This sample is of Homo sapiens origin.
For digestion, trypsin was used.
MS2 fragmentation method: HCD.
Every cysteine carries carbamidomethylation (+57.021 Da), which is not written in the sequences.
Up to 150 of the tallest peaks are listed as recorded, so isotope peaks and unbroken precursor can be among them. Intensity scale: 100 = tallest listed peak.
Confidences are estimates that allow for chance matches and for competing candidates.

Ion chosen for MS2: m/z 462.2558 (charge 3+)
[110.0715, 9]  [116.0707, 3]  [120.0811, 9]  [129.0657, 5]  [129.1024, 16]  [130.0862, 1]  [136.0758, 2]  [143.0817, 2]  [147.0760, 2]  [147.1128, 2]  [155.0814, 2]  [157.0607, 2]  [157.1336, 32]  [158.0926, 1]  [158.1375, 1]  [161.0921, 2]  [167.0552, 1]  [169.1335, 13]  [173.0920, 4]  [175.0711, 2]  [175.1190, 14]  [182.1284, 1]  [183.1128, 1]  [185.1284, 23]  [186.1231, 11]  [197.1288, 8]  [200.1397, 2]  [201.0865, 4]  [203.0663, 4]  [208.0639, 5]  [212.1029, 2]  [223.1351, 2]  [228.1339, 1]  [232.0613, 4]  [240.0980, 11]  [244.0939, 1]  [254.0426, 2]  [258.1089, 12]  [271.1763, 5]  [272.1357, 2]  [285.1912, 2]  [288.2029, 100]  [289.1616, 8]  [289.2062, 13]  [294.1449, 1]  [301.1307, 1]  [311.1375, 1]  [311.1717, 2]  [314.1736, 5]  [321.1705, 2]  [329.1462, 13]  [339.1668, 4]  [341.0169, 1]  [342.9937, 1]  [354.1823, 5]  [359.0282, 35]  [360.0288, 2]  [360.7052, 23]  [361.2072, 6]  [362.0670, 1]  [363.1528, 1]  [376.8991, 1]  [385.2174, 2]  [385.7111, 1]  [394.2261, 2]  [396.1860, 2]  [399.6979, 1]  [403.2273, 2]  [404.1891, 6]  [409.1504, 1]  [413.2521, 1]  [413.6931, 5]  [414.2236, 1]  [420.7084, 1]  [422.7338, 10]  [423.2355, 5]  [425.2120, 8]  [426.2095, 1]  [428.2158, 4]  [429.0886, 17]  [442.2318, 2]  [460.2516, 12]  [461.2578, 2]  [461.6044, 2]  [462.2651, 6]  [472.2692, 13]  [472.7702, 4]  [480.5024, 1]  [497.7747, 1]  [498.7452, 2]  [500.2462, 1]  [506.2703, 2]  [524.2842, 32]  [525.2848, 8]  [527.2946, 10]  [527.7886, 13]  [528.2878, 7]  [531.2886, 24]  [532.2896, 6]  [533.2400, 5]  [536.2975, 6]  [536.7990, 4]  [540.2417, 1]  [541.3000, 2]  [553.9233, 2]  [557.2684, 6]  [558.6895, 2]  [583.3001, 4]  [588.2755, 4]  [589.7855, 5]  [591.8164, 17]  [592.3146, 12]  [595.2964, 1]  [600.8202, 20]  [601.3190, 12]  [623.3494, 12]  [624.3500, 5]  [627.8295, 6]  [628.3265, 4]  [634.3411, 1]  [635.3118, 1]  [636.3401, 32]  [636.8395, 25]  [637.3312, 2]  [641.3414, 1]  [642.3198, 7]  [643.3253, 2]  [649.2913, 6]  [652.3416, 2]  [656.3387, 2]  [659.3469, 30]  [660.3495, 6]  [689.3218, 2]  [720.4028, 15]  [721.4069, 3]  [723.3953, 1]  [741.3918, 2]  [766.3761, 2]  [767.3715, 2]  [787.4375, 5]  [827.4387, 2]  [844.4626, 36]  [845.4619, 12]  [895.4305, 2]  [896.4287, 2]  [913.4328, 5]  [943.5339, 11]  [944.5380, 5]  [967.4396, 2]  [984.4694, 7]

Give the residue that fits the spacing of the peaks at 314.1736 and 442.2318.
The interval measures 128.0582 and matches glutamine (Q), residue mass 128.0586.

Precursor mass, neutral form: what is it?
1383.746 Da, from (m/z − 1.00728) × 3.

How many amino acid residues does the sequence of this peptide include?
The peptide is 13 residues long.

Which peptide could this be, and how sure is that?
#1 LAEQVGKQAGDLR - confident

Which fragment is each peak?
129.0657 int(AG)
157.1336 a2
158.0926 y1-NH3
158.1375 a2 isotope
173.0920 int(AE-CO)
175.1190 y1
185.1284 b2
186.1231 int(GK)
200.1397 int(QV-CO)
201.0865 int(AE)
228.1339 int(QV)
240.0980 int(EQ-H2O)
244.0939 int(AGD)
258.1089 int(EQ)
271.1763 y2-NH3
285.1912 int(VGK)
288.2029 y2
289.2062 y2 isotope
311.1375 int(AEQ-H2O)
314.1736 b3
321.1705 y6-H2O++
329.1462 int(AEQ)
385.2174 y3-H2O
385.7111 y7-NH3++
394.2261 y7++
403.2273 y3
413.2521 int(QVGK)
414.2236 y8-NH3++
422.7338 y8++
423.2355 y8++ isotope
428.2158 int(AEQV)
442.2318 b4
460.2516 y4
461.2578 y4 isotope
472.2692 y9++
472.7702 y9++ isotope
527.2946 y10-H2O++
527.7886 y10-NH3++
528.2878 y10-NH3++ isotope
531.2886 y5
532.2896 y5 isotope
536.2975 y10++
536.7990 y10++ isotope
541.3000 b5
591.8164 y11-H2O++
592.3146 y11-H2O++ isotope
600.8202 y11++
601.3190 y11++ isotope
627.8295 y12-NH3++
628.3265 y12-NH3++ isotope
636.3401 y12++
636.8395 y12++ isotope
641.3414 y6-H2O
642.3198 y6-NH3
643.3253 y6-NH3 isotope
659.3469 y6
660.3495 y6 isotope
787.4375 y7
827.4387 y8-NH3
844.4626 y8
845.4619 y8 isotope
943.5339 y9
944.5380 y9 isotope

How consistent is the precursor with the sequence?
Error -1.1 ppm vs. calculated m/z 462.2563.